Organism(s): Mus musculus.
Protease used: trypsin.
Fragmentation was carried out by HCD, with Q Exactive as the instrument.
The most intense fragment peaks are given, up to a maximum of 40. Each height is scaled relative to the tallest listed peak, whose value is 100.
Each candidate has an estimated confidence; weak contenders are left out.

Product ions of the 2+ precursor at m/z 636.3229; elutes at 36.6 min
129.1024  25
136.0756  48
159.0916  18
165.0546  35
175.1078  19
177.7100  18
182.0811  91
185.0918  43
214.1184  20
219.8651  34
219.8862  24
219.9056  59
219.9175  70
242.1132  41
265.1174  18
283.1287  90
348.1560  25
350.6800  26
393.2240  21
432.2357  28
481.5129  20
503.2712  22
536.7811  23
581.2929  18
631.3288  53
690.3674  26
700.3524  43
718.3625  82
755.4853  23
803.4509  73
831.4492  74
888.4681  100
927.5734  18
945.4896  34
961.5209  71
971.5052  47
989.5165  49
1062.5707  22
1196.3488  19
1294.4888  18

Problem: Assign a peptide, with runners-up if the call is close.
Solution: RFQAQSLGTTY (confidence 0.99)

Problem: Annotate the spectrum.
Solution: imm. Y at 136.0756, y1+ at 182.0811, y2-H2O+ at 265.1174, y2+ at 283.1287, b6-H2O++ at 350.6800, b3+ at 432.2357, b4+ at 503.2712, b10-H2O++ at 536.7811, b5+ at 631.3288, a6+ at 690.3674, b6-H2O+ at 700.3524, b6+ at 718.3625, a7+ at 803.4509, b7+ at 831.4492, b8+ at 888.4681, a9+ at 961.5209, b9-H2O+ at 971.5052, b9+ at 989.5165